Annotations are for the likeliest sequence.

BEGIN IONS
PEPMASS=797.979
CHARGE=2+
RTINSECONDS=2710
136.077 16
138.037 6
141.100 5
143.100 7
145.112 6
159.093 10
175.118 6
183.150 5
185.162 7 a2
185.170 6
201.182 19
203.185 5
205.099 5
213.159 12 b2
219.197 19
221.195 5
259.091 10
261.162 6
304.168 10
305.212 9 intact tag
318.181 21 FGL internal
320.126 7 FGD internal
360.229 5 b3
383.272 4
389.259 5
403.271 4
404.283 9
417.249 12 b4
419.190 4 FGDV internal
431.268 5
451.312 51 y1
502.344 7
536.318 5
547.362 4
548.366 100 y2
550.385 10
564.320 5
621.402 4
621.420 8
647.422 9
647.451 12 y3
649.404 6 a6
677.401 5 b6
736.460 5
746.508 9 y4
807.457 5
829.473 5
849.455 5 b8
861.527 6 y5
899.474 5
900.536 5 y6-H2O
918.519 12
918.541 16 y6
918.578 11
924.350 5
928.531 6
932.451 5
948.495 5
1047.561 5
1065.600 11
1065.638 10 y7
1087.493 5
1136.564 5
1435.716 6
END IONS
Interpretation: IVFGLFGDVVPK(+304.21)
Estimated confidence: almost certain, 99%
Calculated monoisotopic mass: 1593.9437 Da
Intensity explained: 48%
Bond coverage: 10 of 11
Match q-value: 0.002
Neutral mass: 1593.943 Da
Order not fixed by the main ion series: I1-V2

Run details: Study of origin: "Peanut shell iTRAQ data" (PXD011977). The sample is from Arachis hypogaea. Experimental condition: run type: fraction series; material: shell; extract: high-pH reversed-phase peptide fraction; itraq channels: mixed treatment conditions. Digested with trypsin. The peptides were measured on TripleTOF 5600.